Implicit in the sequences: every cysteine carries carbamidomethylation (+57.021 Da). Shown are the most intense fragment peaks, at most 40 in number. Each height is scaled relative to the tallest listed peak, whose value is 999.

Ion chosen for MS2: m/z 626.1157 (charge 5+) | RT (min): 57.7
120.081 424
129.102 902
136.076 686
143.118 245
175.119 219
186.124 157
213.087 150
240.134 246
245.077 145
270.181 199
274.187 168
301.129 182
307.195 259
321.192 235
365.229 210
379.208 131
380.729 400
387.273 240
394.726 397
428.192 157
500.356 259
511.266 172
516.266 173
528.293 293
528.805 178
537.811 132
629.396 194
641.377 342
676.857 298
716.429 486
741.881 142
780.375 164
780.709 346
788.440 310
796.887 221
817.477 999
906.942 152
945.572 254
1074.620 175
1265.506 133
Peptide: KVHYLFPDGKEMAEEYDEKTSELLVR (almost certain)
Elemental formula: C140H216N34O45S
Theoretical neutral mass: 3125.5380 Da
Intensity explained: 73%
Source protein: Protein DPCD (DPCD, Q9BVM2)
Fragment assignments:
m/z 120.08: imm. F
m/z 136.08: imm. Y
m/z 175.12: y1
m/z 186.12: int GK
m/z 213.09: int PD
m/z 245.08: int DE
m/z 274.19: y2
m/z 301.13: int HY
m/z 321.19: b5 2+
m/z 365.23: b3
m/z 387.27: y3
m/z 394.73: b6 2+
m/z 500.36: y4
m/z 511.27: b4-NH3
m/z 528.29: b4
m/z 528.81: y9-H2O 2+
m/z 537.81: y9 2+
m/z 629.40: y5
m/z 641.38: b5
m/z 676.86: y11 2+
m/z 716.43: y6
m/z 780.38: y20 3+
m/z 780.71: y20 3+ 13C
m/z 788.44: b6
m/z 796.89: y13-H2O 2+
m/z 817.48: y7
m/z 906.94: y15 2+
m/z 945.57: y8
m/z 1074.62: y9

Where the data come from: This sample is of Homo sapiens origin. Sample details: clinical group: histologically normal; time: fetal; material: ovary; extract: basic reversed-phase peptide fractionation; method: basic reversed-phase fractionation, LTQ Orbitrap Elite; fraction: 24. The peptides come from proteins digested with trypsin. Fragmented using HCD.